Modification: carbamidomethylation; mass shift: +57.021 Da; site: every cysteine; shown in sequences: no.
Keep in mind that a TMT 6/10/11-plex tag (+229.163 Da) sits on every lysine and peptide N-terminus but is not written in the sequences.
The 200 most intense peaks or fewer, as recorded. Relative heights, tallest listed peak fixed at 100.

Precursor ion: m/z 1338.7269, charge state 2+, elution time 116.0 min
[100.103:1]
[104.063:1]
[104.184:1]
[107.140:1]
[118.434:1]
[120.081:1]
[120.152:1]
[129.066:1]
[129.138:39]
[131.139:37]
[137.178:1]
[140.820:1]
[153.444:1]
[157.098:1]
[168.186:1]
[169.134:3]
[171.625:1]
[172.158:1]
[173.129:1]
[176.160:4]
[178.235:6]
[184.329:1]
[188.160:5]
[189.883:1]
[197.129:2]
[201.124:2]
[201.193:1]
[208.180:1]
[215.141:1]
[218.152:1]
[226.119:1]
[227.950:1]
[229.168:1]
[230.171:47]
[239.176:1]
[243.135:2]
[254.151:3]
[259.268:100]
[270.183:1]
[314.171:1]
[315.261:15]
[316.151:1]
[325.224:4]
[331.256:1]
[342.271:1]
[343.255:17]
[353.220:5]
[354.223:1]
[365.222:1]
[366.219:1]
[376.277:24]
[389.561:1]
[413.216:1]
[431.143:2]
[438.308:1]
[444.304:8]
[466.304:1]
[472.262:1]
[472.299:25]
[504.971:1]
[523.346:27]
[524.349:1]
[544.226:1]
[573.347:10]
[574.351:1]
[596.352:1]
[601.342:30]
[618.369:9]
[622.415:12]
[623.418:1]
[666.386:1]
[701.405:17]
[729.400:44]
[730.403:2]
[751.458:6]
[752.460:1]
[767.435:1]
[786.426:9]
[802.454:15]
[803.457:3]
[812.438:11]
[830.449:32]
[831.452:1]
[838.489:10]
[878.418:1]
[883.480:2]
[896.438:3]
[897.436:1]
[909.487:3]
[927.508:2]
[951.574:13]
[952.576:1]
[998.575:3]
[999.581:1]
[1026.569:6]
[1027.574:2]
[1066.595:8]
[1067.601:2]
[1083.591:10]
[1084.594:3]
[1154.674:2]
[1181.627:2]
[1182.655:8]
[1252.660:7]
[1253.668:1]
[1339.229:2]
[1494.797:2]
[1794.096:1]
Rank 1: IEEQTPVGVLEADDLSEVFK
Certainty: 99%
Modified residues: only the fixed ones | Chemical formula: C114[13C]8H196N24[15N]2O40 | Precursor error: +3.0 ppm | Cleavages seen: 18 of 19 | Protein: Spore coat protein B (cotB, P07789) | Residues: 154-173 | Observed mass: 2675.439 Da | Order not fixed by the main ion series: L10-E11
Peaks accounted for: y(1)+ at 376.277 | y(2)+ at 523.346 | y(3)+ at 622.415 | y(4)+ at 751.458 | y(5)+ at 838.489 | y(6)+ at 951.574 | y(7)+ at 1066.595 | y(8)+ at 1181.627 | y(9)+ at 1252.660 | y(11)+ at 1494.797 | b(1)+ at 343.255 | b(2)+ at 472.299 | b(3)+ at 601.342 | b(4)+ at 729.400 | b(5)+ at 830.449 | b(6)+ at 927.508 | b(7)+ at 1026.569 | b(8)+ at 1083.591 | b(9)+ at 1182.655 | b(5)-H2O+ at 812.438 | b(6)-H2O+ at 909.487 | a(1)+ at 315.261 | a(2)+ at 444.304 | a(3)+ at 573.347 | a(4)+ at 701.405 | a(5)+ at 802.454 | a(7)+ at 998.575 | int VG at 157.098 | int PV-CO at 169.134 | int LS-CO at 173.129 | int PV at 197.129 | int LS at 201.124 | int LE-CO at 215.141 | int LE at 243.135 | int PVG at 254.151 | int GVL at 270.183 | int LEA at 314.171 | int DLS at 316.151 | int PVGV at 353.220 | int EADD at 431.143 | int PVGVL at 466.304 | immonium F at 120.081 | cleaved tag at 230.171 | reporter ion at 129.138 | reporter ion at 131.139 | int PVGV M+1 at 354.223 | y(2)+ M+1 at 524.349 | a(3)+ M+1 at 574.351 | y(3)+ M+1 at 623.418 | b(4)+ M+1 at 730.403 | y(4)+ M+1 at 752.460 | a(5)+ M+1 at 803.457 | b(5)+ M+1 at 831.452 | y(6)+ M+1 at 952.576 | a(7)+ M+1 at 999.581 | b(7)+ M+1 at 1027.574 | y(7)+ M+1 at 1067.601 | b(8)+ M+1 at 1084.594 | y(9)+ M+1 at 1253.668

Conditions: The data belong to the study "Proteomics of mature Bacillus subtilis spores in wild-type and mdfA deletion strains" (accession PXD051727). Sampled organism(s): Bacillus subtilis PY79. Recorded for this sample: strain: PY79; material: mature spores; extract: high pH reversed-phase peptide fraction; fraction: 3. Digestion protease: trypsin. The mass spectrometer used for acquisition was Orbitrap Fusion.